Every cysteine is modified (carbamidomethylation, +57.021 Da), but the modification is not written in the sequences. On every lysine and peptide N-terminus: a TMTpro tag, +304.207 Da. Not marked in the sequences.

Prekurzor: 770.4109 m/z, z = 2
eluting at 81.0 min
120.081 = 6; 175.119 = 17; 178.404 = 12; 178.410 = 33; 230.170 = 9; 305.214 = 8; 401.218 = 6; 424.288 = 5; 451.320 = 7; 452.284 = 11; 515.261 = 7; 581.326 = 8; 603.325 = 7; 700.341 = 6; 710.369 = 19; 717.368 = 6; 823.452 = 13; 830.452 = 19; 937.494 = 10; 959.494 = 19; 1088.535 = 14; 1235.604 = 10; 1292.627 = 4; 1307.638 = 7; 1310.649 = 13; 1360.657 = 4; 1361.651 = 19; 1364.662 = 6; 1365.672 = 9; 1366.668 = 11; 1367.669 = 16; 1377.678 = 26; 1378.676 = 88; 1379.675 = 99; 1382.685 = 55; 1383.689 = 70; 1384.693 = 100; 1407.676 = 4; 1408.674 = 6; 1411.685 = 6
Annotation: 175.119 y1 | 603.325 y5 | 717.368 y6 | 830.452 y7 | 959.494 y8 | 1088.535 y9 | 452.284 b1 | 581.326 b2 | 710.369 b3 | 823.452 b4 | 937.494 b5 | 515.261 y4-17 | 700.341 y6-17 | 424.288 a1 | 120.081 imm. F | 305.214 tag ion
Match: FEELNAD(-h2o)LFR - 85%; something else - 15%
PTMs: dehydration on D7 | Molecular formula: C65[13C]7H107N15[15N]2O20 | Precursor error: +1.2 ppm | Backbone bonds with an ion: 6 of 9 | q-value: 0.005

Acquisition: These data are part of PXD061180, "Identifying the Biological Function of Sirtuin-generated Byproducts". Sample: Homo sapiens. Experimental condition: strain: HCT116; material: cell lysate; extract: soluble fraction after 48-58 °C heat gradient; multiplexed treatments: water control, O-acetyl-ADP-ribose, ADP-ribose, nicotinamide, NAD, AMP (1 mM each). Proteins were proteolysed with trypsin. Instrument: Orbitrap Fusion Lumos; fragmentation: HCD.